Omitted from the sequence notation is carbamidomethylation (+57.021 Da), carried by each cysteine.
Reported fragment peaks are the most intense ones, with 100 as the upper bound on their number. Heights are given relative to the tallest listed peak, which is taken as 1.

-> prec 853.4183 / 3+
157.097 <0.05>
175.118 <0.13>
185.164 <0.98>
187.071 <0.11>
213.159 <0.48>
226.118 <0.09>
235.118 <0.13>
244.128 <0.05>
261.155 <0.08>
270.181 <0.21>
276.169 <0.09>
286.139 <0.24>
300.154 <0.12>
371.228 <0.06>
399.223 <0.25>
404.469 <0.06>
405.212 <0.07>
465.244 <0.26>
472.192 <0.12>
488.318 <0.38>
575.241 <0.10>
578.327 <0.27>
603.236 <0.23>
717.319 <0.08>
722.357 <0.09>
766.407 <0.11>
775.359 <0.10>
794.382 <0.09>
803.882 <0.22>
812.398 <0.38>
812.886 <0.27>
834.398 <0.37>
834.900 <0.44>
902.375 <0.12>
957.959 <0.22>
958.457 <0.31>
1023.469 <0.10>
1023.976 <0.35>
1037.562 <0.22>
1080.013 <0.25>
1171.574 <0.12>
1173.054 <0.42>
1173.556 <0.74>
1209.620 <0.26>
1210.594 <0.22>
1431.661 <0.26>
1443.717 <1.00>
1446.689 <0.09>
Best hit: IVGEIMGNYHPHGDSAIYDTLVR via the M+1 peak
Estimated probability: 75%
Competing matches: IVGEIMGN[+0.9840]YHPHGDSAIYDTLVR (confidence 10%)
Either deamidation, or the instrument picked a heavier isotope.
Precursor neutral mass: 2557.233 Da (M+1 peak)
Ion assignments under the best match: 1443.717 -> y13; 185.164 -> a2; 1173.556 -> y21²⁺ M+1; 213.159 -> b2; 1173.054 -> y21²⁺; 488.318 -> y4; 1023.976 -> y18²⁺ M+1; 958.457 -> y17²⁺ M+1; 1209.620 -> y11; 399.223 -> b4; 1080.013 -> y19²⁺; 286.139 -> VGE internal; 957.959 -> y17²⁺; 1037.562 -> y9; 270.181 -> b3; 175.118 -> y1; 235.118 -> HP internal; 300.154 -> GEI internal; 472.192 -> GNYH internal; 766.407 -> y6; 187.071 -> GE internal; 1023.469 -> y18²⁺; 722.357 -> y13²⁺; 371.228 -> a4; 157.097 -> VG internal

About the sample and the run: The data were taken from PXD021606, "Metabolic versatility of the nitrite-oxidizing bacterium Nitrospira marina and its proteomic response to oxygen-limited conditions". Derived from Nitrospira marina Nb-295. Experimental condition: strain: Nb-295; material: cells. Protease used: trypsin. Instrument for these spectra: Q Exactive.